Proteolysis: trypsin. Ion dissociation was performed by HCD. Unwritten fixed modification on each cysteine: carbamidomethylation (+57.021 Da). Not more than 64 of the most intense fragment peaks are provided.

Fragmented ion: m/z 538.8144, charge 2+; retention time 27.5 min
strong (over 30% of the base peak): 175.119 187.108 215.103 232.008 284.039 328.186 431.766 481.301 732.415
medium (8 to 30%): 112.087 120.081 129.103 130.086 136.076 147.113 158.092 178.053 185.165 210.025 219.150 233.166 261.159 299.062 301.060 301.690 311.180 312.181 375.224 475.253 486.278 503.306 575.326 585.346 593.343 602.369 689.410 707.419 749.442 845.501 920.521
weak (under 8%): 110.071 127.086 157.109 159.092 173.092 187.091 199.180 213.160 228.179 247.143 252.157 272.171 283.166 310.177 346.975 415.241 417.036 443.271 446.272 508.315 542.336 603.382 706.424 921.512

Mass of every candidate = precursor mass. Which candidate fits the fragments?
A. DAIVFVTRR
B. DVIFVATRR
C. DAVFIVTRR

The answer is B.

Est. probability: 99%
Matched peaks: immonium R-17 at 112.087, immonium F at 120.081, y1-18 at 157.109, y1-17 at 158.092, internal AT at 173.092, y1 at 175.119, internal VI-28 at 185.165, a2 at 187.108, internal VI at 213.160, b2 at 215.103, internal FV-28 at 219.150, internal IF-28 at 233.166, internal FV at 247.143, y4(2+) at 252.157, internal IF at 261.159, y5(2+) at 301.690, b3-18 at 310.177, b3 at 328.186, y6(2+) at 375.224, y3-17 at 415.241, y7(2+) at 431.766, b4 at 475.253, y8(2+) at 481.301, y4-17 at 486.278, y4 at 503.306, y5-17 at 585.346, y5 at 602.369, y6-17 at 732.415, y6 at 749.442, y7-17 at 845.501